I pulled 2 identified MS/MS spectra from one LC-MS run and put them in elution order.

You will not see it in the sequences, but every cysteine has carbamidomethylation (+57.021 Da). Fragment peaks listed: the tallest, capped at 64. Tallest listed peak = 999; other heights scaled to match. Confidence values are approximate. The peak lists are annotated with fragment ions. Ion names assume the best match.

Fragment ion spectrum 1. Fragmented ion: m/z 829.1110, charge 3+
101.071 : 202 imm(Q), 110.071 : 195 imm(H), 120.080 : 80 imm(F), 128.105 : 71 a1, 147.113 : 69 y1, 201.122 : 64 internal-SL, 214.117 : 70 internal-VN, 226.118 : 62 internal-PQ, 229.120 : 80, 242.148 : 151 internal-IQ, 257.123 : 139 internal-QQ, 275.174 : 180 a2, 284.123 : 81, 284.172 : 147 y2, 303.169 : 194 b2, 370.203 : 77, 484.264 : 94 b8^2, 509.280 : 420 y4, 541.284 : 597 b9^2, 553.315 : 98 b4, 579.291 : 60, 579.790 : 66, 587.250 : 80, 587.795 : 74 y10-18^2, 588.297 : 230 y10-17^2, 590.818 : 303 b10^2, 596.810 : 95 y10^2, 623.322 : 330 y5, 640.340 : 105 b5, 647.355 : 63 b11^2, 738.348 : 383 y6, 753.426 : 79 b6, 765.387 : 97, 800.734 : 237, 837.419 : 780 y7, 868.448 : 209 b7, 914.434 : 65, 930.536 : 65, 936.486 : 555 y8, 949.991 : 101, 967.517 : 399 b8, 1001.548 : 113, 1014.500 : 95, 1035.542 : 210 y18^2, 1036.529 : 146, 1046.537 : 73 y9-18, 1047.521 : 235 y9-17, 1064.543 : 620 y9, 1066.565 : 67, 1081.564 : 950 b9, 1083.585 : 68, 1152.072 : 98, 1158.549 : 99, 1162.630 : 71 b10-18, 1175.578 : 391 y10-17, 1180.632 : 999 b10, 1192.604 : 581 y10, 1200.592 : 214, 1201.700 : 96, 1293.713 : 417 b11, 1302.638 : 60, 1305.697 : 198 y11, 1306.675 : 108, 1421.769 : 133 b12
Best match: [Acetyl]-IFIHSLDVNVIQQVVDNPQHK (confident)

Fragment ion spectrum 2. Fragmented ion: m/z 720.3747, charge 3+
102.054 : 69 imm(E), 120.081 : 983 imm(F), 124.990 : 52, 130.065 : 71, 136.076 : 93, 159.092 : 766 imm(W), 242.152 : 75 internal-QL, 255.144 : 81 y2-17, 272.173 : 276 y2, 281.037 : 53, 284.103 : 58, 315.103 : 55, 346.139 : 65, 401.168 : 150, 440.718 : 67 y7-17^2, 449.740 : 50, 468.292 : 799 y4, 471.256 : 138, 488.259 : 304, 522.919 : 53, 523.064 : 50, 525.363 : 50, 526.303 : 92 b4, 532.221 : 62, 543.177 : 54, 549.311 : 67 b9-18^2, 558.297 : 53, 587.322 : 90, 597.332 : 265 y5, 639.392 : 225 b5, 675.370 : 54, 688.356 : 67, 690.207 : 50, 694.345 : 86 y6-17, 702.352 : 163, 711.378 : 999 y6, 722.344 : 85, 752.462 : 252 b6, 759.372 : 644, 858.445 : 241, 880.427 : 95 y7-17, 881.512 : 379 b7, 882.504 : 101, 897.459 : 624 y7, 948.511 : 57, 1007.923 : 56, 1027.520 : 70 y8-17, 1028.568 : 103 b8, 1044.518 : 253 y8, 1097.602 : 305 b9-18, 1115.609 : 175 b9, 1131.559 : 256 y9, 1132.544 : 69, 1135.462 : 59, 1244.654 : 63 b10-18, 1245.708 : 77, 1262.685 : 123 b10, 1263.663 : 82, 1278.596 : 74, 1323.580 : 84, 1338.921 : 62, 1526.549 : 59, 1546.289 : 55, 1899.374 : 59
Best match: [Acetyl]-KNQLLLEFSFWNEPVPR (probable)
Likely co-fragmented peptide: SALQAIGVEAHQAVMIGDDIVGDVGGAQR, 4+, precursor 720.11. Ions: b5 471.256, y5 488.259, y6 587.322, y7 702.352, y8 759.372, y9 858.445

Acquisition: Sample organism: Homo sapiens. Proteins were proteolysed with trypsin. These are HCD spectra.